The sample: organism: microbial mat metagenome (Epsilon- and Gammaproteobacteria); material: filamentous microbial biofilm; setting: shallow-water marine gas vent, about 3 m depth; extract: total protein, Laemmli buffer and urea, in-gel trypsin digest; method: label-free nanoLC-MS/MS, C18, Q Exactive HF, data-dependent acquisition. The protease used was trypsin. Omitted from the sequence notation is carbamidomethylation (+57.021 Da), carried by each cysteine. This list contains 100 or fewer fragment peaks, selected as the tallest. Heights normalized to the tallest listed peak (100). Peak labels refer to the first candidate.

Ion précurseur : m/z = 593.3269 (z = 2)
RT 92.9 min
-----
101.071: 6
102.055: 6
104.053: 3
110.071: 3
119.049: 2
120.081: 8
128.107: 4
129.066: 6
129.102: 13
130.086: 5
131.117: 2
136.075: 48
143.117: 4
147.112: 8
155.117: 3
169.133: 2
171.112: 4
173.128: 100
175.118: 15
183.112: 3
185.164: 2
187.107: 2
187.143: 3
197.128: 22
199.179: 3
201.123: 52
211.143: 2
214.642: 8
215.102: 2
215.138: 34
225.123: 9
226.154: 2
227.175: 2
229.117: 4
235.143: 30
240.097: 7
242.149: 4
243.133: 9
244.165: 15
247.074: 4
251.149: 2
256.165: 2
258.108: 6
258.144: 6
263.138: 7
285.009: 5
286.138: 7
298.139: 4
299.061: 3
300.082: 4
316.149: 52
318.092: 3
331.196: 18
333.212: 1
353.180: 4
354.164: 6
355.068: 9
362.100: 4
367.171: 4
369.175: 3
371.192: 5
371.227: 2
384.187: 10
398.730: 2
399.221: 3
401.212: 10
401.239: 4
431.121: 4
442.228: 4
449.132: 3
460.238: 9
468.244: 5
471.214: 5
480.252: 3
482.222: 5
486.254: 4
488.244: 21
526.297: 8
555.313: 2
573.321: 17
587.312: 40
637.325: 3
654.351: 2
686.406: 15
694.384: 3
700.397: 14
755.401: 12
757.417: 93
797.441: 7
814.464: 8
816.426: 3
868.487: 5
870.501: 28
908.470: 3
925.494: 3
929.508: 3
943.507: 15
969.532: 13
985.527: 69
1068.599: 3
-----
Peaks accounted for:
102.06 immonium E
143.12 internal IG-CO
171.11 internal IG
173.13 a2
175.12 y1
183.11 b2-H2O
187.11 internal VS
201.12 b2
215.10 internal VD
229.12 internal DI
286.14 internal DIG
298.14 b3-H2O
316.15 b3
384.19 y3-NH3
399.22 internal DIGI
401.21 y3
468.24 b5-H2O
471.21 y4-NH3
486.25 b5
488.24 y4
587.31 y5
700.40 y6
757.42 y7
870.50 y8
985.53 y9
Peptide: TVDIGIVSPER, probability 0.99
Mods: none; Formula: C51H88N14O18; Intensity explained: 52%; Backbone bonds with an ion: 8 of 10; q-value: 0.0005; Measured neutral mass: 1184.639 Da